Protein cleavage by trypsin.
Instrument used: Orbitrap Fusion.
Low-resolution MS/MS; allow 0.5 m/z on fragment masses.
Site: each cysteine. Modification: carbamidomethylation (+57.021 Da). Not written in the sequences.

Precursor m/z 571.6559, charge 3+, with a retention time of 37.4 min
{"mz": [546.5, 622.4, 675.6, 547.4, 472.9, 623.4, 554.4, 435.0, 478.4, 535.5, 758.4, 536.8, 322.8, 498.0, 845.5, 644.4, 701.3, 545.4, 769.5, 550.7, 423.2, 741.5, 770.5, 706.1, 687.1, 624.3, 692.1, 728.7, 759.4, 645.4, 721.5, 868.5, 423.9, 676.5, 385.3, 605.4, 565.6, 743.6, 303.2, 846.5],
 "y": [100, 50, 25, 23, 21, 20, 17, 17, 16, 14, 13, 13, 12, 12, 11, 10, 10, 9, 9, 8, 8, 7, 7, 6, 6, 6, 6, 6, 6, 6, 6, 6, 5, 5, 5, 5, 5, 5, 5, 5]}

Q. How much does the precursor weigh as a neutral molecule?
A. First m/z − 1.00728, then × 3: 1711.946 Da.

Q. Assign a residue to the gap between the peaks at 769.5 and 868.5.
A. The gap amounts to 99.0; the matching residue is valine (V) at residue mass 99.1.

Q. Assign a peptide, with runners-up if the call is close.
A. LNLPAIFVSGGPMLAGR
Probability: 0.99

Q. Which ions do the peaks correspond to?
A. y3 303.2, y6^2 322.8, y9^2 423.2, b8^2 435.0, y10^2 472.9, b9^2 478.4, b10-18^2 498.0, b11^2 535.5, y11^2 546.5, y5 547.4, b6-17 605.4, b6 622.4, b6 13C 623.4, y6 644.4, y6 13C 645.4, y14^2 687.1, y7 701.3, b14^2 706.1, y15^2 743.6, y8 758.4, y8 13C 759.4, b7 769.5, y9 845.5, y9 13C 846.5, b8 868.5

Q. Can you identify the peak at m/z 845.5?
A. Identity of m/z 845.5: y9 - the last 9 residues (SGGPMLAGR), charge 1+.

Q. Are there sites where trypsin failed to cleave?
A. No, none.

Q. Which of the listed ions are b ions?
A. b6, b7, b8, b9, b11 and b14.

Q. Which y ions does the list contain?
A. y3, y5, y6, y7, y8, y9, y10, y11, y14 and y15.